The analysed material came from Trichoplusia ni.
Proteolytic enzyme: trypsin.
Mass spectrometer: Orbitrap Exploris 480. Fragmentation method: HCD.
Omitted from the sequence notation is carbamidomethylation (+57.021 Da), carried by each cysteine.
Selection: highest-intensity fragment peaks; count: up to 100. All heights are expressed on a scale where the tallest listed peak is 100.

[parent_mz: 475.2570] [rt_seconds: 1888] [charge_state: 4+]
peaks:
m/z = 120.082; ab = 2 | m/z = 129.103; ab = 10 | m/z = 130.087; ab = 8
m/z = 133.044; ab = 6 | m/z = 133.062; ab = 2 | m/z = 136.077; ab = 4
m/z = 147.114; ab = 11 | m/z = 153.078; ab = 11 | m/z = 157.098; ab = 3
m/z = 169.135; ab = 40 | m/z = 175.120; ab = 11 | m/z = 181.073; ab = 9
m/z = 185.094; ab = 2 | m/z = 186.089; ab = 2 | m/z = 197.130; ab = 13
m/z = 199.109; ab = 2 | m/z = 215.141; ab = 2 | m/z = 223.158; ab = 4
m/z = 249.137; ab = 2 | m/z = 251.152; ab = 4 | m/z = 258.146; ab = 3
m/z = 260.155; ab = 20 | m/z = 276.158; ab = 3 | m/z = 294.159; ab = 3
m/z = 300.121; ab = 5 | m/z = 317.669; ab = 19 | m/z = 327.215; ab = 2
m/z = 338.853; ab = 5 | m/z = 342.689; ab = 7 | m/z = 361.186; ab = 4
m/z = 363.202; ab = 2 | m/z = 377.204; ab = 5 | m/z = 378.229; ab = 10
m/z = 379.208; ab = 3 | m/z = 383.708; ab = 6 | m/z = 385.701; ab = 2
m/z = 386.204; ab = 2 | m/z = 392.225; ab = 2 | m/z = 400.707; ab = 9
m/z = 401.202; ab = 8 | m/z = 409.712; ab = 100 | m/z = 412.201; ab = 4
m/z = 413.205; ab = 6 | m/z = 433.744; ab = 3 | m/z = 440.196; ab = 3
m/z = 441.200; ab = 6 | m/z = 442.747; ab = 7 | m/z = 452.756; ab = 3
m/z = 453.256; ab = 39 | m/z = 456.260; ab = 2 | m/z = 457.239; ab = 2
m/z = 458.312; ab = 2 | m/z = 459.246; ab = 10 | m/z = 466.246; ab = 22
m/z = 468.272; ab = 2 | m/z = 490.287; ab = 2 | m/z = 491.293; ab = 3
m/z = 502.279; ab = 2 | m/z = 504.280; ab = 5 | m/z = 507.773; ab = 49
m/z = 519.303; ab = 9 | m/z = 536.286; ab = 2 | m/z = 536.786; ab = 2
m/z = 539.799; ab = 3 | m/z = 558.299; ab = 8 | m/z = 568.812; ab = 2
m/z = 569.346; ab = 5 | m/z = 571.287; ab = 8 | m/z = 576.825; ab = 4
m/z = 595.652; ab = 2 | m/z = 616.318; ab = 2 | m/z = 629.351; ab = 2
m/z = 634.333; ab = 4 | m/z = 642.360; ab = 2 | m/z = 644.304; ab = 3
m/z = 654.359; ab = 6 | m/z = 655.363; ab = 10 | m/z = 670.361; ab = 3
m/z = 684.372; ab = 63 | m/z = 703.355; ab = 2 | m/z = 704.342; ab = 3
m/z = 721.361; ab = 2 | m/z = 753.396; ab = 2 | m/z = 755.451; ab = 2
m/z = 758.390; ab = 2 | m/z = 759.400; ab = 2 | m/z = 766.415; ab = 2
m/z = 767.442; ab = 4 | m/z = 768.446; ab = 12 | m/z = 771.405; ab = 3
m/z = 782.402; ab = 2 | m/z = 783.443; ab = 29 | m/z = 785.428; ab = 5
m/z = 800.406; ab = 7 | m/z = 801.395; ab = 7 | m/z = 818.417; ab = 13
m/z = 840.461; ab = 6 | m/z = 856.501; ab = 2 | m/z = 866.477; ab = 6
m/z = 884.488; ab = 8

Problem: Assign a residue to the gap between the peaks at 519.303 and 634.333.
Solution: They sit 115.030 apart, and that matches aspartate (D) (residue mass 115.027).

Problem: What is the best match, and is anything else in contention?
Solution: IGRIEDVTPVPSDSTRR (99%)

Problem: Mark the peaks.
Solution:
157.098  internal-PS-28
169.135  internal-PV-28
175.120  y1
185.094  internal-PS
197.130  internal-PV
199.109  internal-TP
251.152  y4-18^2+
260.155  y4^2+
300.121  internal-PSD
317.669  y5^2+
327.215  b3
338.853  y9^3+
342.689  b6^2+
361.186  y6^2+
383.708  b7-17^2+
392.225  b7^2+
400.707  y7-18^2+
401.202  y7-17^2+
409.712  y7^2+
413.205  internal-DVTP
433.744  b8-18^2+
442.747  b8^2+
456.260  internal-GRIE
459.246  y8^2+
502.279  y4-17
507.773  y9^2+
519.303  y4
558.299  y10^2+
569.346  b5
595.652  y16^3+
616.318  y5-18
634.333  y5
644.304  internal-PSDSTR
684.372  b6
703.355  y6-18
704.342  y6-17
721.361  y6
755.451  a7
766.415  b7-17
783.443  b7
800.406  y7-18
801.395  y7-17
818.417  y7
866.477  b8-18
884.488  b8